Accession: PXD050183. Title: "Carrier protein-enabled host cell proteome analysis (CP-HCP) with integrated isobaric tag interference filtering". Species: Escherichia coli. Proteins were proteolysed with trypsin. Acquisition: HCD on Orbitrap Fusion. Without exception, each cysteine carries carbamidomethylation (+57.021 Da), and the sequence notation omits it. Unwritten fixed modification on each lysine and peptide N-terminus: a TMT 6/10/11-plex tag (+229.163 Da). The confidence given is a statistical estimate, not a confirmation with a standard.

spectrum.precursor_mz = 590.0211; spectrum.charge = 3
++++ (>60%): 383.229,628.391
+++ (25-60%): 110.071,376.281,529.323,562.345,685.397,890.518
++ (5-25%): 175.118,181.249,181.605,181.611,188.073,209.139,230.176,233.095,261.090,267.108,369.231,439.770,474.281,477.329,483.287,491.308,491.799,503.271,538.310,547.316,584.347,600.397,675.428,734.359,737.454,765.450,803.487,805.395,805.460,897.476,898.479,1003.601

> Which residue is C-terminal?
K (lysine).

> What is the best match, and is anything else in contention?
EGLVHISQIADK
Certainty: confident, 99%
Could also be: none found

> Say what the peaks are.
110.071,Imm-H
376.281,y1
383.229,b5++
439.770,b6++
474.281,y2-NH3
483.287,b7++
491.308,y2
529.323,b3
538.310,b8-H2O++
547.316,b8++
562.345,y3
584.347,precursor-NH3+++
600.397,a4
628.391,b4
675.428,y4
737.454,a5
765.450,b5
803.487,y5
890.518,y6
1003.601,y7

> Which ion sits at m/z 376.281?
m/z 376.281 is y1: the last residue (K), charge 1+.

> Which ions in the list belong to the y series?
y1, y2, y3, y4, y5, y6 and y7.

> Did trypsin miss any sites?
None present.